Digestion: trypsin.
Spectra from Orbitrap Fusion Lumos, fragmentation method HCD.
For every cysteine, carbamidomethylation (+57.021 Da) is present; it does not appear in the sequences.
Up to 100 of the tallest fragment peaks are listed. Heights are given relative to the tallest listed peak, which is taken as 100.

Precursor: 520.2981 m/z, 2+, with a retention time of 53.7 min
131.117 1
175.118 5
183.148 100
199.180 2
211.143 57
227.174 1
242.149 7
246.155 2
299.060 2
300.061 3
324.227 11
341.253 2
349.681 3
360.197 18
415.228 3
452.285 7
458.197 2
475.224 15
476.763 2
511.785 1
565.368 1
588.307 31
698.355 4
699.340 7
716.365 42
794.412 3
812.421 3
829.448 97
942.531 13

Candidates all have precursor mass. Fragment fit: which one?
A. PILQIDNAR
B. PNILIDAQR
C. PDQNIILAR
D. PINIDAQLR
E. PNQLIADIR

The peptide is PILQIDNAR (A).

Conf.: secure
Fragment annotation:
  183.15 a2
  829.45 y7
  211.14 b2
  716.37 y6
  588.31 y5
  360.20 y3
  475.22 y4
  942.53 y8
  324.23 b3
  699.34 y6-NH3
  452.29 b4
  242.15 internal-LQ
  175.12 y1
  698.36 y6-H2O
  812.42 y7-NH3
  415.23 y7^2
  349.68 y6-H2O^2
  199.18 internal-IL-CO
  246.16 y2
  458.20 y4-NH3
  227.17 internal-IL
  565.37 b5
  511.79 precursor-NH3^2